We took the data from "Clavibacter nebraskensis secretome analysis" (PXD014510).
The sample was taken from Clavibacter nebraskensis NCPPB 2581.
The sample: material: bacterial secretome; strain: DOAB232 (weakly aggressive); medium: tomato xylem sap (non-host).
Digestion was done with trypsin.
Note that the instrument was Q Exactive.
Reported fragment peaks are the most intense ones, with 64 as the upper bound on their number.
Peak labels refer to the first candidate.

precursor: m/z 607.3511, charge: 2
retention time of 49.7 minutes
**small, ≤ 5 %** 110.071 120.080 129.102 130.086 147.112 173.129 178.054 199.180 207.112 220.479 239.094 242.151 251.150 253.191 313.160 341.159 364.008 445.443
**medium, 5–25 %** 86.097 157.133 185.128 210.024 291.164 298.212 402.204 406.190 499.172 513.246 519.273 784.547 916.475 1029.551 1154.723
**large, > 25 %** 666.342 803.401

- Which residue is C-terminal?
  The residue is lysine (K).

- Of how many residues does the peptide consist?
  Number of residues: 11.

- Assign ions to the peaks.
  803.401 (y7), 666.342 (y6), 916.475 (y8), 402.204 (y7^2), 291.164 (y3), 185.128 (b2), 298.212 (b3), 519.273 (y5), 406.190 (y4), 513.246 (internal-HFID), 86.097 (imm(L/I)), 157.133 (a2), 110.071 (imm(H)), 147.112 (y1), 251.150 (internal-LH), 130.086 (y1-17), 129.102 (y1-18), 120.080 (imm(F))

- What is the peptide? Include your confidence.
  IALLHFIDGSK, 0.99

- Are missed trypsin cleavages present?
  Zero missed sites.

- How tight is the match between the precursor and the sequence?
  The calculated m/z is 607.3506, so the error is +0.8 ppm.

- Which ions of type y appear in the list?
  y1, y3, y4, y5, y6, y7 and y8.